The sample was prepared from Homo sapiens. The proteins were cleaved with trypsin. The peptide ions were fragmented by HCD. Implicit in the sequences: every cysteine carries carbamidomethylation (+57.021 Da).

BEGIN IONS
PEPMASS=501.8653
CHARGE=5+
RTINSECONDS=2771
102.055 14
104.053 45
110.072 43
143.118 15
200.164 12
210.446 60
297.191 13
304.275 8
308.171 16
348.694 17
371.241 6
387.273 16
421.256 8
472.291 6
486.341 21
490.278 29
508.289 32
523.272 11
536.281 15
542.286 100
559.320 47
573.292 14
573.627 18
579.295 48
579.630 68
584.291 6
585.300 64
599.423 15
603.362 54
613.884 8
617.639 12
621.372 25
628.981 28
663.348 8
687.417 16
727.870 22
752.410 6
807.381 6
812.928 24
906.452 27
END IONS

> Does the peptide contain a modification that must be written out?
Negative.

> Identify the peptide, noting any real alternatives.
AVHISIMEGLESLRDSAHSTPVR
Probability: 99%

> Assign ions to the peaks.
- 542.286: y15(3+)
- 585.300: y16(3+)
- 603.362: b6-18
- 559.320: y5
- 104.053: imm(M)
- 110.072: imm(H)
- 508.289: b5
- 490.278: b5-18
- 628.981: y17(3+)
- 621.372: b6
- 812.928: y15(2+)
- 727.870: y13(2+)
- 348.694: y6(2+)
- 308.171: b3
- 143.118: a2
- 102.055: imm(E)
- 523.272: y14(3+)
- 421.256: b4
- 663.348: y12(2+)
- 371.241: y3
- 472.291: y4
- 752.410: b7

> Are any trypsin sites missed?
Total missed: 1 (after R14).

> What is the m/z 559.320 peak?
Identity of m/z 559.320: y5 - the last 5 residues (STPVR), charge 1+.

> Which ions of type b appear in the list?
b3, b4, b5, b6 and b7.

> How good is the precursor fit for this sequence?
With a calculated m/z of 501.8634, the error comes to +3.8 ppm.